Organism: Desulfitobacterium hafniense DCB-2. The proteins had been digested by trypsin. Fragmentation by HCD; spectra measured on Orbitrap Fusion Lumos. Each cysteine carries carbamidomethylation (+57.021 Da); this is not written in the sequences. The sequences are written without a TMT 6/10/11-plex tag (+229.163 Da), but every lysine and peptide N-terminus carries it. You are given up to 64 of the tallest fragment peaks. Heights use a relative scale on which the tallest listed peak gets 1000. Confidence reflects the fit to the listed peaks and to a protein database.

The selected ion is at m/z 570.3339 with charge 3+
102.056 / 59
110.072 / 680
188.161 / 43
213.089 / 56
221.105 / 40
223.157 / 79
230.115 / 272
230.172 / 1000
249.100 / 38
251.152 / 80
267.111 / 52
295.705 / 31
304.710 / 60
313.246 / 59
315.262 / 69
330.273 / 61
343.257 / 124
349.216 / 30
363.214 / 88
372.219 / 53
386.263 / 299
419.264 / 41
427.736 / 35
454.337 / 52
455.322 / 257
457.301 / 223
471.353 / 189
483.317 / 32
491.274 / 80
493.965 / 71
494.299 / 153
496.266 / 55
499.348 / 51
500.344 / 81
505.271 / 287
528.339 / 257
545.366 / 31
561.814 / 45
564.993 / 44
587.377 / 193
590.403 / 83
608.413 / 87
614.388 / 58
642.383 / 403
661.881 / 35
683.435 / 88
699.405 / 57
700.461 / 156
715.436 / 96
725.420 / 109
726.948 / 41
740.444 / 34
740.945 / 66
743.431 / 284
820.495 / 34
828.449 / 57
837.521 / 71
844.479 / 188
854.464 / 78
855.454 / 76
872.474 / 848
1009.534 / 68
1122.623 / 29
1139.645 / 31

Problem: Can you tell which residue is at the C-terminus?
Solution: N, asparagine.

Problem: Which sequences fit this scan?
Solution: INANTEHLKPN - near certain

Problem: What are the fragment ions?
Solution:
m/z 230.115: y2
m/z 587.377: y3
m/z 700.461: y4
m/z 837.521: y5
m/z 419.264: y5(2+)
m/z 343.257: b1
m/z 457.301: b2
m/z 528.339: b3
m/z 642.383: b4
m/z 743.431: b5
m/z 872.474: b6
m/z 1009.534: b7
m/z 505.271: b7(2+)
m/z 1122.623: b8
m/z 561.814: b8(2+)
m/z 740.444: b9(2+)
m/z 213.089: y2-17
m/z 683.435: y4-17
m/z 820.495: y5-17
m/z 725.420: b5-18
m/z 854.464: b6-18
m/z 855.454: b6-17
m/z 496.266: b7-18(2+)
m/z 315.262: a1
m/z 500.344: a3
m/z 614.388: a4
m/z 715.436: a5
m/z 844.479: a6
m/z 223.157: int. HL-28
m/z 249.100: int. EH-18
m/z 251.152: int. HL
m/z 267.111: int. EH
m/z 455.322: int. KP
m/z 471.353: int. LK
m/z 608.413: int. HLK
m/z 102.056: Imm-E
m/z 110.072: Imm-H
m/z 230.172: whole tag